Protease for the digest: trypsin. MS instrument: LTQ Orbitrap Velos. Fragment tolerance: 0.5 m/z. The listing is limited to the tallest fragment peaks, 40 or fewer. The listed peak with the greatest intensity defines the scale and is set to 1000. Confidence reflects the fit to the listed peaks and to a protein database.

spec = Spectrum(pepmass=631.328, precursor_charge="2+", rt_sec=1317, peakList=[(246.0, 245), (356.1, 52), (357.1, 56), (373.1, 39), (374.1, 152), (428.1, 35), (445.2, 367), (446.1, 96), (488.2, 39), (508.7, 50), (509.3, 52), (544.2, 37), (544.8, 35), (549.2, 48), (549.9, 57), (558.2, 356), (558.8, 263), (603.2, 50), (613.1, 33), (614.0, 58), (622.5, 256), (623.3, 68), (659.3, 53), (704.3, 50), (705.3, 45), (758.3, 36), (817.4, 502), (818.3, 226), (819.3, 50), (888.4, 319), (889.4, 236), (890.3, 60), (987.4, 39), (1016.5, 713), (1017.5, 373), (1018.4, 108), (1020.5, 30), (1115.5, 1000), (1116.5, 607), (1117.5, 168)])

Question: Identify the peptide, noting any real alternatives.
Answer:
#1 KLMDDTIAQVQ (confidence 99%)

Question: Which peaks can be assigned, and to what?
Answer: {"246.0": "y2", "374.1": "y3", "445.2": "y4", "558.2": "y5", "659.3": "y6", "889.4": "y8", "1020.5": "y9", "373.1": "b3", "488.2": "b4", "603.2": "b5", "704.3": "b6", "817.4": "b7", "888.4": "b8", "1016.5": "b9", "508.7": "b9 2+", "1115.5": "b10", "357.1": "y3-NH3", "428.1": "y4-NH3", "622.5": "prec-H2O 2+", "446.1": "y4 13C", "818.3": "b7 13C", "890.3": "y8 13C", "1017.5": "b9 13C", "1116.5": "b10 13C"}

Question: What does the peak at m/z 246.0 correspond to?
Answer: For m/z 246.0, the assignment is y2: the last 2 residues (VQ), charge 1+.

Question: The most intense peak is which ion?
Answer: mz=1115.5; ion=b10; description=the first 10 residues (KLMDDTIAQV), charge 1+

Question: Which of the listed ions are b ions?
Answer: b3, b4, b5, b6, b7, b8, b9 and b10.

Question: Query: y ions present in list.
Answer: y2, y3, y4, y5, y6, y8 and y9.